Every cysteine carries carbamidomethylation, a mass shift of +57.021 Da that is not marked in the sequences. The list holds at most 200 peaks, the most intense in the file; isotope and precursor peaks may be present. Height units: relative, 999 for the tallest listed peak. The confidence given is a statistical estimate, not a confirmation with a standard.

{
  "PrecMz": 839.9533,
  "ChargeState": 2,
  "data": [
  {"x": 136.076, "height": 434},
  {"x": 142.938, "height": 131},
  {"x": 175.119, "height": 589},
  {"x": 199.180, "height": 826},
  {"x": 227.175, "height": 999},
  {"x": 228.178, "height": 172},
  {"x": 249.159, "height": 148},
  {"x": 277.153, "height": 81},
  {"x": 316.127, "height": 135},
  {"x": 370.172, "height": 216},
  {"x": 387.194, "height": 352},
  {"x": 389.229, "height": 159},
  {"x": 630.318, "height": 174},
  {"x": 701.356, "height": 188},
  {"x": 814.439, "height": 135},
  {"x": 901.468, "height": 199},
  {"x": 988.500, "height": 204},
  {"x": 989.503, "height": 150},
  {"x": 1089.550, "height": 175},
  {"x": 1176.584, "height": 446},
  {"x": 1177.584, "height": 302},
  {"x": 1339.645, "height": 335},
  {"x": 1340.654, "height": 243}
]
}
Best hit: LLIYSTSSLASGVPDR
Chance of being right: 0.99
PTMs: none; Molecular formula: C74H123N19O25; Calculated monoisotopic mass: 1677.8938 Da; Intensity explained: 94%; Bond coverage: 11 of 15; Protein match: Ig-like domain-containing protein (ENSRNOG00000070183, A0A8I6A0D4); Residues: 65-80; Residues whose order the peaks leave open: S11-V13, P14-D15
Peak annotations:
immonium Y 136.076
y1+ 175.119
a2+ 199.180
b2+ 227.175
b2+ isotope 228.178
IY-CO internal 249.159
IY internal 277.153
y3-NH3+ 370.172
y3+ 387.194
y6+ 630.318
y7+ 701.356
y8+ 814.439
y9+ 901.468
y10+ 988.500
y10+ isotope 989.503
y11+ 1089.550
y12+ 1176.584
y12+ isotope 1177.584
y13+ 1339.645
y13+ isotope 1340.654

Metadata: Biological source: Rattus norvegicus. Recorded for this sample: method: nanoLC-MS/MS, data-dependent acquisition, label-free. The sample was digested using trypsin.